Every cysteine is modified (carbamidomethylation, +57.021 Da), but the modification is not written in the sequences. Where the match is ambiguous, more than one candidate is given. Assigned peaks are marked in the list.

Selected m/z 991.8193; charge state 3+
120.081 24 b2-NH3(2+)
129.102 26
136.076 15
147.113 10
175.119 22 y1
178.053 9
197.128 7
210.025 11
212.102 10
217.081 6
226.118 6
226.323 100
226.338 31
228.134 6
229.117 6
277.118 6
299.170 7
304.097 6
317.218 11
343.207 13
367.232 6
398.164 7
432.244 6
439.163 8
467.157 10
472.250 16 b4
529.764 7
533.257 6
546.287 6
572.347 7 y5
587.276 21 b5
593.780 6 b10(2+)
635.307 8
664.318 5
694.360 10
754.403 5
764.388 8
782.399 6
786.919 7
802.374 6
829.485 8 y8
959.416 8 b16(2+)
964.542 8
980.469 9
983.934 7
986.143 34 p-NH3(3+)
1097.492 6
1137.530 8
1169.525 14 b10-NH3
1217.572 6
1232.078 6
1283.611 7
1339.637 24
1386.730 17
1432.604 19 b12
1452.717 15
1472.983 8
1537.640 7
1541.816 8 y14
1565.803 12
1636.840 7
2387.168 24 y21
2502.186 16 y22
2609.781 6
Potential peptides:
- RVTN(+0.98)DARENEMDENLEQVSGIIGNLR	90%
PTMs: deamidation on N4; Calculated monoisotopic mass: 2972.4258 Da; Precursor error: +3.5 ppm; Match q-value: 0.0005; Residues the ladder does not order: R1-N4, A6-E10, M11-D12, E13-E16, Q17-V18, S19-I21, I22-L25

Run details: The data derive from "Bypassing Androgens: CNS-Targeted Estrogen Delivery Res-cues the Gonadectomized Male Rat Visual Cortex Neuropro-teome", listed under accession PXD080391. The sample under study is from Rattus norvegicus. Sample conditions: strain: Brown Norway; material: visual cortex. Enzyme: trypsin. Acquisition was done on Orbitrap Exploris 480.